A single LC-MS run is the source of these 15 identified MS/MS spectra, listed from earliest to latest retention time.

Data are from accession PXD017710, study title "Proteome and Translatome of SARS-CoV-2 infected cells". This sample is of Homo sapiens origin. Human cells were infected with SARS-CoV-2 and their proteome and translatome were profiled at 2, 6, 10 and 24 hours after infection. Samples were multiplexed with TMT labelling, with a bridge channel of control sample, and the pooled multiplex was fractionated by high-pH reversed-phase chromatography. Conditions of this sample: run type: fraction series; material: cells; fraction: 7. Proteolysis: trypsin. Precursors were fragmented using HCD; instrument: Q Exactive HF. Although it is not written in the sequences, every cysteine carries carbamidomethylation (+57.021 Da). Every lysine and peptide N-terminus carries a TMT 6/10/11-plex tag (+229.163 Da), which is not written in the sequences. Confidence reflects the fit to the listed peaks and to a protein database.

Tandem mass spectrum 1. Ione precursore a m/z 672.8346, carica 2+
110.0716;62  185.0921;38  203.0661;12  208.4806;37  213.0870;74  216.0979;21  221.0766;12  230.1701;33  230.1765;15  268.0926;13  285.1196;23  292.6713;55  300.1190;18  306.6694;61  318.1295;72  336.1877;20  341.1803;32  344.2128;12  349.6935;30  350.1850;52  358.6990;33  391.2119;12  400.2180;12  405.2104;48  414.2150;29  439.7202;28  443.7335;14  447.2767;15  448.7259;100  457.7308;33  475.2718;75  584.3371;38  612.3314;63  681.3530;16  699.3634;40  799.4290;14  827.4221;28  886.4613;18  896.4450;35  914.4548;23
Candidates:
* SGTHSQSLPDS [99%]
Mods: only the fixed ones
Chemical formula: C52[13C]4H90N15[15N]O22
Calculated mass: 1343.6520 Da
Bonds covered: 7 of 10
Source protein: Mediator of RNA polymerase II transcription subunit 21 (MED21, Q13503)
Peak identities: 110.0716 immonium H, 185.0921 int. PD-CO, 203.0661 y2-H2O, 213.0870 int. PD, 216.0979 int. SQ, 221.0766 y2, 230.1701 whole tag, 300.1190 y3-H2O, 318.1295 y3, 341.1803 b5-H2O²⁺, 350.1850 b5²⁺, 405.2104 b6-H2O²⁺, 414.2150 b6²⁺, 447.2767 a3, 448.7259 b7-H2O²⁺, 457.7308 b7²⁺, 475.2718 b3, 584.3371 a4, 612.3314 b4, 681.3530 b5-H2O, 699.3634 b5, 799.4290 a6, 827.4221 b6, 886.4613 a7, 896.4450 b7-H2O, 914.4548 b7

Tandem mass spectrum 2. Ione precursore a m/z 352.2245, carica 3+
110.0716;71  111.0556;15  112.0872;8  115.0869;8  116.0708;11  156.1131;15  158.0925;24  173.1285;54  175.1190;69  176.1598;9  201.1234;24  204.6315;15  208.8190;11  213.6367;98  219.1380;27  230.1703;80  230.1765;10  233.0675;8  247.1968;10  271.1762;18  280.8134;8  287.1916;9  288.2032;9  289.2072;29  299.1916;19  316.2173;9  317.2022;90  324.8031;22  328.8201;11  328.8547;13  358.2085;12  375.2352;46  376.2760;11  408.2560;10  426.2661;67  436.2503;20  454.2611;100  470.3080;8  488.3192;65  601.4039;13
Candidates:
* SHILSIR [99%]
Mods: only the fixed ones
Chemical formula: C44[13C]4H84N13[15N]O12
Calculated mass: 1053.6498 Da
Bonds covered: 6 of 6
Source protein: Lymphocyte antigen 75 (LY75, O60449)
Peak identities: 110.0716 immonium H, 112.0872 immonium R-NH3, 158.0925 y1-NH3, 173.1285 int. LS-CO, 175.1190 y1, 201.1234 int. LS, 230.1703 whole tag, 271.1762 y2-NH3, 288.2032 y2, 289.2072 a1, 317.2022 b1, 358.2085 y3-NH3, 375.2352 y3, 426.2661 a2, 436.2503 b2-H2O, 454.2611 b2, 470.3080 y4-H2O, 488.3192 y4, 601.4039 y5

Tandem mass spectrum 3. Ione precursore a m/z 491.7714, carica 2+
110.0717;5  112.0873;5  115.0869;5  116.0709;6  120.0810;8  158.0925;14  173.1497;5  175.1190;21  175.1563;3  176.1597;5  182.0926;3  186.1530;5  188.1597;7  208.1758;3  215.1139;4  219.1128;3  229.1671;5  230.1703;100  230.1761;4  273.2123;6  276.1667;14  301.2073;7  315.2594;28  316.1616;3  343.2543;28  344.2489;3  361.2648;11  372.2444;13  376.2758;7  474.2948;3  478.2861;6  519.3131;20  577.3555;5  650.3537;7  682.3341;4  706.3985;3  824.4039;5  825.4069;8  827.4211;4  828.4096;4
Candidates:
* AAFMTGR [99%]
Mods: only the fixed ones
Chemical formula: C40[13C]4H72N11[15N]O11S
Calculated mass: 981.5269 Da
Bonds covered: 5 of 6
Source protein: Steryl-sulfatase (STS, P08842)
Peak identities: 112.0873 immonium R-NH3, 120.0810 immonium F, 158.0925 y1-NH3, 175.1190 y1, 215.1139 y2-NH3, 230.1703 whole tag, 273.2123 a1, 301.2073 b1, 316.1616 y3-NH3, 344.2489 a2, 372.2444 b2, 519.3131 b3, 650.3537 b4, 682.3341 y6

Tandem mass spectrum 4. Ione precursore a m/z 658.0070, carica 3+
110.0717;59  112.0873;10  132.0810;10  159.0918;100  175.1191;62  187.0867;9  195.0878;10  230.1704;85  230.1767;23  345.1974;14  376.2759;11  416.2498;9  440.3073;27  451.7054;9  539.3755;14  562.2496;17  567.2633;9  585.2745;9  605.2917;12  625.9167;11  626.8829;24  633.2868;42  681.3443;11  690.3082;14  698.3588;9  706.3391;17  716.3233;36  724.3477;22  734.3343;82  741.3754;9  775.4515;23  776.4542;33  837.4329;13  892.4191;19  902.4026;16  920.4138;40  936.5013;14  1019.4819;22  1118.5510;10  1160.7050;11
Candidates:
* DCGATWVVLGHSERR [99%]
Mods: only the fixed ones
Chemical formula: C81[13C]4H135N26[15N]O25S
Calculated mass: 1970.9948 Da
Bonds covered: 9 of 14
Source protein: Triosephosphate isomerase (TPI1, P60174)
Peak identities: 110.0717 immonium H, 112.0873 immonium R-NH3, 159.0918 immonium W, 175.1191 y1, 195.0878 int. GH, 230.1704 whole tag, 345.1974 b1, 562.2496 b3, 605.2917 a4, 633.2868 b4, 706.3391 a5, 716.3233 b5-H2O, 724.3477 y6-NH3, 734.3343 b5, 741.3754 y6, 837.4329 y7-NH3, 892.4191 a6, 902.4026 b6-H2O, 920.4138 b6, 936.5013 y8-NH3, 1019.4819 b7, 1118.5510 b8

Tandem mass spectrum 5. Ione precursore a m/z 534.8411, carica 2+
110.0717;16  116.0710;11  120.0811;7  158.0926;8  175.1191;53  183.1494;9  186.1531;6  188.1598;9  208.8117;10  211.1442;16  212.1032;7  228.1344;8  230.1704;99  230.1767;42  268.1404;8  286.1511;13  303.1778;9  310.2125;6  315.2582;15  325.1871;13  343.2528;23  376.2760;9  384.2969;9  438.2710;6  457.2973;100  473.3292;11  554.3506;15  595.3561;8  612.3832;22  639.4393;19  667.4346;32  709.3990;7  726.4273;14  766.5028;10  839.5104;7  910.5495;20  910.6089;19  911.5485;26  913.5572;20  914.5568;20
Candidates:
* LNPLVQR [99%]
Mods: only the fixed ones
Chemical formula: C45[13C]4H86N13[15N]O12
Calculated mass: 1067.6654 Da
Bonds covered: 6 of 6
Source protein: Protein FAM83H (FAM83H, Q6ZRV2)
Peak identities: 158.0926 y1-NH3, 175.1191 y1, 183.1494 int. PL-CO, 211.1442 int. PL, 212.1032 int. NP, 228.1344 int. VQ, 230.1704 whole tag, 286.1511 y2-NH3, 303.1778 y2, 310.2125 int. PLV, 315.2582 a1, 325.1871 int. NPL, 343.2528 b1, 438.2710 int. PLVQ, 457.2973 b2, 554.3506 b3, 595.3561 y5-NH3, 612.3832 y5, 639.4393 a4, 667.4346 b4, 709.3990 y6-NH3, 726.4273 y6, 766.5028 b5

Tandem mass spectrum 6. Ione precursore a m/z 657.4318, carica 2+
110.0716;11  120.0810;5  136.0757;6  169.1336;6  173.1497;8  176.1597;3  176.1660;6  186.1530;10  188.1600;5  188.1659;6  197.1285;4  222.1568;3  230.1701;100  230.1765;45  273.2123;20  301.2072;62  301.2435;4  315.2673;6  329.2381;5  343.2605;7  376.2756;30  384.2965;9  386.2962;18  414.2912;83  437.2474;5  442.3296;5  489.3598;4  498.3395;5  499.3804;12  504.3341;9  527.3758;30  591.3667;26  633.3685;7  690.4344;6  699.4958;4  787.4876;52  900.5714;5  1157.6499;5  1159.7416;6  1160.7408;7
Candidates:
* ALIPVSQK [99%]
Mods: only the fixed ones
Chemical formula: C55[13C]8H110N12[15N]2O15
Calculated mass: 1312.8484 Da
Bonds covered: 7 of 7
Source protein: Denticleless protein homolog (DTL, Q9NZJ0)
Peak identities: 169.1336 int. PV-CO, 197.1285 int. PV, 230.1701 whole tag, 273.2123 a1, 301.2072 b1, 376.2756 y1, 386.2962 a2, 414.2912 b2, 499.3804 a3, 504.3341 y2, 527.3758 b3, 591.3667 y3, 690.4344 y4, 787.4876 y5, 900.5714 y6

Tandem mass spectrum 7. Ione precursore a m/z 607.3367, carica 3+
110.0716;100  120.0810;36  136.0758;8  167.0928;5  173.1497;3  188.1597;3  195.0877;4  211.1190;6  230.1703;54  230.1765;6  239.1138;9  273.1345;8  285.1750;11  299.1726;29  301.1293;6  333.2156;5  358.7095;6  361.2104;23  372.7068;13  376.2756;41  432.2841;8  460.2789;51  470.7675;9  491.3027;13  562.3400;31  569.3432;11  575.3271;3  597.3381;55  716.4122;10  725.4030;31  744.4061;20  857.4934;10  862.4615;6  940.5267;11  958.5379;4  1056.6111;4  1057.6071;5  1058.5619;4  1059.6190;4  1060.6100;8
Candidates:
* MVHFLTHYADK [99%]
Mods: only the fixed ones
Chemical formula: C79[13C]8H132N18[15N]2O20S
Calculated mass: 1818.9857 Da
Bonds covered: 10 of 10
Source protein: PAT complex subunit CCDC47 (CCDC47, Q96A33)
Peak identities: 110.0716 immonium H, 120.0810 immonium F, 136.0758 immonium Y, 211.1190 int. TH-CO, 230.1703 whole tag, 239.1138 int. TH, 273.1345 int. HY-CO, 299.1726 b3²⁺, 301.1293 int. HY, 333.2156 a1, 361.2104 b1, 372.7068 b4²⁺, 376.2756 y1, 432.2841 a2, 460.2789 b2, 470.7675 b6-H2O²⁺, 491.3027 y2, 562.3400 y3, 569.3432 a3, 597.3381 b3, 716.4122 a4, 725.4030 y4, 744.4061 b4, 857.4934 b5, 862.4615 y5, 940.5267 b6-H2O, 958.5379 b6

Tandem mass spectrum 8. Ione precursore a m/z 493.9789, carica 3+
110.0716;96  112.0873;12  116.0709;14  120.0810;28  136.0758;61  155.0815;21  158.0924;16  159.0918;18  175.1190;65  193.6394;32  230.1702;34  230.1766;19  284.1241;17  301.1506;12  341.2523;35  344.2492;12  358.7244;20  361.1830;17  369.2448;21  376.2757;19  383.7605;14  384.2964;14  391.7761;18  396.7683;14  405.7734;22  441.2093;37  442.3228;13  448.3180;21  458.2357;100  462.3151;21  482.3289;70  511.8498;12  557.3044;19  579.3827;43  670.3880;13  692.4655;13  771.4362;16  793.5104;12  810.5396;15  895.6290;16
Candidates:
* RLPLTLVPGER [99%]
Mods: only the fixed ones
Chemical formula: C64[13C]4H119N18[15N]O17
Calculated mass: 1478.9136 Da
Bonds covered: 7 of 10
Source protein: N-alpha-acetyltransferase 16, NatA auxiliary subunit (NAA16, Q6N069)
Peak identities: 112.0873 immonium R-NH3, 155.0815 int. PG, 158.0924 y1-NH3, 175.1190 y1, 193.6394 b1²⁺, 230.1702 whole tag, 284.1241 int. PGE, 361.1830 y3, 396.7683 b5-H2O²⁺, 405.7734 b5²⁺, 441.2093 y4-NH3, 458.2357 y4, 462.3151 b6²⁺, 482.3289 b2-NH3, 511.8498 b7²⁺, 557.3044 y5, 579.3827 b3-NH3, 670.3880 y6, 692.4655 b4-NH3, 771.4362 y7, 793.5104 b5-NH3, 810.5396 b5

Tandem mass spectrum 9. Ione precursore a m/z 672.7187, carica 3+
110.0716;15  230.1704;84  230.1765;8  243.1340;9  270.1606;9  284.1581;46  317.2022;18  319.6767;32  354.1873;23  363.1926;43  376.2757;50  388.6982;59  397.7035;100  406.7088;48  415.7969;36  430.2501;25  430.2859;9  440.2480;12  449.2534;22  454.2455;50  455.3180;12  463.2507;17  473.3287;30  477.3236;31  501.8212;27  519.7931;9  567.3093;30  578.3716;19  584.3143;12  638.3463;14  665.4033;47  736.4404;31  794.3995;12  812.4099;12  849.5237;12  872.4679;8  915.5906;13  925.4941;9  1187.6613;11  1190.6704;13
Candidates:
* AEHASSLLELASTTK [99%]
Mods: only the fixed ones
Chemical formula: C82[13C]8H152N20[15N]2O29
Calculated mass: 2015.1305 Da
Bonds covered: 13 of 14
Source protein: E3 ubiquitin-protein ligase UBR4 (UBR4, Q5T4S7)
Peak identities: 110.0716 immonium H, 230.1704 whole tag, 243.1340 int. LE, 284.1581 b3²⁺, 319.6767 b4²⁺, 354.1873 b5-H2O²⁺, 363.1926 b5²⁺, 376.2757 y1, 397.7035 b6-H2O²⁺, 406.7088 b6²⁺, 430.2501 b2, 454.2455 b7-H2O²⁺, 463.2507 b7²⁺, 477.3236 y2, 519.7931 b8²⁺, 567.3093 b3, 578.3716 y3, 584.3143 b9²⁺, 638.3463 b4, 665.4033 y4, 736.4404 y5, 794.3995 b6-H2O, 812.4099 b6, 849.5237 y6, 925.4941 b7

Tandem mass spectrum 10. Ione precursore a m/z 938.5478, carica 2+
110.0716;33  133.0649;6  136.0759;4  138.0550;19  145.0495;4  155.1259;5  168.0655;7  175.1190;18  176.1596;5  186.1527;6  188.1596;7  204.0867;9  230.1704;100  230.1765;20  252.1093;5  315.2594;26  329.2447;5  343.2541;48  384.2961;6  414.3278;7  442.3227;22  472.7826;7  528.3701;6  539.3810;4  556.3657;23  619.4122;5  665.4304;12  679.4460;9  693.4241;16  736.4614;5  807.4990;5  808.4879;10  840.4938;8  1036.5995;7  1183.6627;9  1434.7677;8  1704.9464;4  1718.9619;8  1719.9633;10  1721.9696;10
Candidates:
* LVNHFVEEFKR [99%]
Mods: only the fixed ones
Chemical formula: C82[13C]8H140N20[15N]2O21
Calculated mass: 1875.0772 Da
Bonds covered: 8 of 10
Source protein: Heat shock 70 kDa protein 1A (HSPA1A, P0DMV8)
Peak identities: 110.0716 immonium H, 175.1190 y1, 230.1704 whole tag, 252.1093 int. NH, 315.2594 a1, 343.2541 b1, 414.3278 a2, 442.3227 b2, 528.3701 a3, 556.3657 b3, 665.4304 a4, 679.4460 y3, 693.4241 b4, 808.4879 y4, 840.4938 b5, 1036.5995 y6, 1183.6627 y7, 1434.7677 y9

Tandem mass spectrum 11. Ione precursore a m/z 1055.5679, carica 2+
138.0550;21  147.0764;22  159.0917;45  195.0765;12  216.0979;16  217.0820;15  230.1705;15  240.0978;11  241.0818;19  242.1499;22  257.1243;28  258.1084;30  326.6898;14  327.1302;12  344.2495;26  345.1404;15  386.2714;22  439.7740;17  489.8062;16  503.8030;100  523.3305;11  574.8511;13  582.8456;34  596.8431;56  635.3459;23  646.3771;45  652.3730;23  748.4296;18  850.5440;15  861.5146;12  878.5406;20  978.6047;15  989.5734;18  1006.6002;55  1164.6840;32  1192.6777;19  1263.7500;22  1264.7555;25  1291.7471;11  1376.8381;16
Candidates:
* RHEILQWVLQTDSQQ [99%]
Mods: only the fixed ones
Chemical formula: C90[13C]4H149N26[15N]O28
Calculated mass: 2109.1170 Da
Bonds covered: 8 of 14
Source protein: Leucine-rich repeat-containing protein 59 (LRRC59, Q96AG4)
Peak identities: 147.0764 y1, 159.0917 immonium W, 216.0979 int. SQ, 217.0820 int. TD, 230.1705 whole tag, 242.1499 int. LQ, 257.1243 y2-H2O, 258.1084 y2-NH3, 345.1404 y3-NH3, 386.2714 b1, 523.3305 b2, 596.8431 b7²⁺, 635.3459 b3-NH3, 646.3771 b8²⁺, 652.3730 b3, 748.4296 b4-NH3, 850.5440 a5, 861.5146 b5-NH3, 878.5406 b5, 978.6047 a6, 989.5734 b6-NH3, 1006.6002 b6, 1164.6840 a7, 1192.6777 b7, 1263.7500 a8, 1264.7555 a8 iso1, 1291.7471 b8

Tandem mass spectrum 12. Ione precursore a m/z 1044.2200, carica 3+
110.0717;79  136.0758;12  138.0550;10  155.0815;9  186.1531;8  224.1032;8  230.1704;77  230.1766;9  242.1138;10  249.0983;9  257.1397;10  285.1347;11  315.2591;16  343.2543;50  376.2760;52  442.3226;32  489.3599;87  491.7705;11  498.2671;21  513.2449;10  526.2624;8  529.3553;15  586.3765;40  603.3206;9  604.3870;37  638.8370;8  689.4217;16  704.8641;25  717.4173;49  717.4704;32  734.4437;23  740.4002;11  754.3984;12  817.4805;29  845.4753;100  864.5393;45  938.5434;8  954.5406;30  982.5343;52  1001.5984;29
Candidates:
* LVSGMQHPGSAGGVYETTQHFIDIK [99%]
Mods: only the fixed ones
Chemical formula: C134[13C]8H222N34[15N]2O41S
Calculated mass: 3129.6323 Da
Bonds covered: 15 of 24
Source protein: Protein ERGIC-53 (LMAN1, P49257)
Peak identities: 110.0717 immonium H, 136.0758 immonium Y, 155.0815 int. PG, 224.1032 int. PGS-H2O, 230.1704 whole tag, 242.1138 int. PGS, 257.1397 int. HF-CO, 285.1347 int. HF, 315.2591 a1, 343.2543 b1, 376.2760 y1, 442.3226 b2, 489.3599 y2, 491.7705 b7²⁺, 513.2449 int. HFID, 529.3553 b3, 586.3765 b4, 603.3206 b10-H2O²⁺, 604.3870 y3, 638.8370 b11-H2O²⁺, 689.4217 a5, 704.8641 b13²⁺, 717.4173 b5, 717.4704 y4, 754.3984 b14²⁺, 817.4805 a6, 845.4753 b6, 864.5393 y5, 954.5406 a7, 982.5343 b7, 1001.5984 y6

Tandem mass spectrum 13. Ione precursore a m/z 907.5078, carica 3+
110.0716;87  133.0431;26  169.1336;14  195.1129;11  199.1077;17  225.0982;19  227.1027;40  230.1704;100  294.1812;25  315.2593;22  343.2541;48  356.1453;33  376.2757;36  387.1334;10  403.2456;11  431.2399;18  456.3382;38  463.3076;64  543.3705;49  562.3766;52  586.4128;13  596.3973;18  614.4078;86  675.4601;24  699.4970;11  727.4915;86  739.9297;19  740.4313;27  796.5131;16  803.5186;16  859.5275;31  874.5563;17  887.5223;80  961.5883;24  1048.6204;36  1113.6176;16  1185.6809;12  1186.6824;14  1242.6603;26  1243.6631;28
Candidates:
* LLSALCPEEPPVHSSAQIVSK [99%]
Mods: only the fixed ones
Chemical formula: C115[13C]8H204N28[15N]2O36S
Calculated mass: 2719.4984 Da
Bonds covered: 17 of 20
Source protein: Translation initiation factor eIF2B subunit gamma (EIF2B3, Q9NR50)
Peak identities: 110.0716 immonium H, 133.0431 immonium C(cam), 195.1129 int. PP, 199.1077 int. PE-CO, 225.0982 int. HS, 227.1027 int. PE, 230.1704 whole tag, 294.1812 int. PPV, 315.2593 a1, 343.2541 b1, 356.1453 int. PEE, 376.2757 y1, 387.1334 int. CPE, 431.2399 int. PPVH, 456.3382 b2, 463.3076 y2, 543.3705 b3, 562.3766 y3, 586.4128 a4, 596.3973 b4-H2O, 614.4078 b4, 675.4601 y4, 699.4970 a5, 727.4915 b5, 739.9297 y12²⁺, 740.4313 y12²⁺ iso1, 803.5186 y5, 859.5275 a6, 874.5563 y6, 887.5223 b6, 961.5883 y7, 1048.6204 y8, 1113.6176 b8, 1185.6809 y9, 1186.6824 y9 iso1, 1242.6603 b9, 1243.6631 b9 iso1

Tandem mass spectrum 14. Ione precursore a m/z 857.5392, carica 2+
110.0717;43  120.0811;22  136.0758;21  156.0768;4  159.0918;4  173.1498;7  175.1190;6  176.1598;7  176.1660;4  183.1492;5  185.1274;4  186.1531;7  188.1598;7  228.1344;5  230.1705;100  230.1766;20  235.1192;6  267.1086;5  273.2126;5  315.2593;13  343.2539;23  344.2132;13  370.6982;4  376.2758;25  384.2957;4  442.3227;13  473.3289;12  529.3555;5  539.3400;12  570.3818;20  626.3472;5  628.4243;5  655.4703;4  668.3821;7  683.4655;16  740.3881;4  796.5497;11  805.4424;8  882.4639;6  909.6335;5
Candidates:
* LVQLILHEYK [99%]
Mods: only the fixed ones
Chemical formula: C76[13C]8H138N16[15N]2O19
Calculated mass: 1713.0595 Da
Bonds covered: 9 of 9
Source protein: Developmentally-regulated GTP-binding protein 2 (DRG2, P55039)
Peak identities: 110.0717 immonium H, 136.0758 immonium Y, 228.1344 int. VQ, 230.1705 whole tag, 267.1086 int. HE, 315.2593 a1, 343.2539 b1, 376.2758 y1, 442.3227 b2, 539.3400 y2, 570.3818 b3, 655.4703 a4, 668.3821 y3, 683.4655 b4, 796.5497 b5, 805.4424 y4, 909.6335 b6

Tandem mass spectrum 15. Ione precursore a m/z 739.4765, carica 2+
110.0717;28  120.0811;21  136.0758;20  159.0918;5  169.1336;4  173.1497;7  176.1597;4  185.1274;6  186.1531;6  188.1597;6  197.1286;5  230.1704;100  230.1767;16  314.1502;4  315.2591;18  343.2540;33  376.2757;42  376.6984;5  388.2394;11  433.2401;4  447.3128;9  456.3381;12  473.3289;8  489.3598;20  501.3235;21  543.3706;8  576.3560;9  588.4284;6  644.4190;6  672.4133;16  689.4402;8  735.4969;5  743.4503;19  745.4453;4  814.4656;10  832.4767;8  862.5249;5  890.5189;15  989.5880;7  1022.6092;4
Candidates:
* LLSEAFVIK [99%]
Mods: only the fixed ones
Chemical formula: C65[13C]8H122N12[15N]2O17
Calculated mass: 1476.9321 Da
Bonds covered: 8 of 8
Source protein: Tetratricopeptide repeat protein 7A (TTC7A, Q9ULT0)
Peak identities: 120.0811 immonium F, 230.1704 whole tag, 315.2591 a1, 343.2540 b1, 376.2757 y1, 456.3381 b2, 489.3598 y2, 543.3706 b3, 588.4284 y3, 644.4190 a4, 672.4133 b4, 735.4969 y4, 743.4503 b5, 862.5249 a6, 890.5189 b6, 989.5880 b7, 1022.6092 y7